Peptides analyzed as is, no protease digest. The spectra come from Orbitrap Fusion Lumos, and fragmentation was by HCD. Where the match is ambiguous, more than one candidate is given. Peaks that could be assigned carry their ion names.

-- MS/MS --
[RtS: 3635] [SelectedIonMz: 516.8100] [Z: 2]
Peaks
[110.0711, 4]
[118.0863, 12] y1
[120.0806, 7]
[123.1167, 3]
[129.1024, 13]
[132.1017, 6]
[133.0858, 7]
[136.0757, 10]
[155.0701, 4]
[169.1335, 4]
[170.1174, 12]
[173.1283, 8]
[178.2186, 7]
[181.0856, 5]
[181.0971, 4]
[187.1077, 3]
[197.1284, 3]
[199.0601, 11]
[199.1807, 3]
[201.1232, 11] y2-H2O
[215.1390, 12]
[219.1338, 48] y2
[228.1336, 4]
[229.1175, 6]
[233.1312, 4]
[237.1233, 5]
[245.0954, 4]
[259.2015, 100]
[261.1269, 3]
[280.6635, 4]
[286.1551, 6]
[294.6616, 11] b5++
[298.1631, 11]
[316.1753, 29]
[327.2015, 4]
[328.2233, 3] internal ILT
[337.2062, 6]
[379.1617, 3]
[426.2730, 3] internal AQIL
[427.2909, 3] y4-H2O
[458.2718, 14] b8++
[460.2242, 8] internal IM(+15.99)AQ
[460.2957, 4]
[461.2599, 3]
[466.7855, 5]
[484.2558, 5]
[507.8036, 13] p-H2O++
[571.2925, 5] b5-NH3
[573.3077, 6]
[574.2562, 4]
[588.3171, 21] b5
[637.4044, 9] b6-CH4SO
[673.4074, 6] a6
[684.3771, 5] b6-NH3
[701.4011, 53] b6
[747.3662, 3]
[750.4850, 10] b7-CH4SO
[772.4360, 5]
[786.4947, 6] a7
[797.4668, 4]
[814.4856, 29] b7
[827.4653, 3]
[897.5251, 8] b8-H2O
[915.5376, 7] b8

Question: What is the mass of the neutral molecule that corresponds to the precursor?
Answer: 1031.605 Da, which is the difference m/z − 1.00728 multiplied by 2.

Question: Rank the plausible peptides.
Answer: KIM(+15.99)AQILTV
Est. probability: 0.98
Not ruled out: none found

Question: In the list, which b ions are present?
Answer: b5, b6, b7 and b8.

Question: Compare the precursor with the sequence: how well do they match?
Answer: The expected m/z is 516.8097, making the error +0.5 ppm.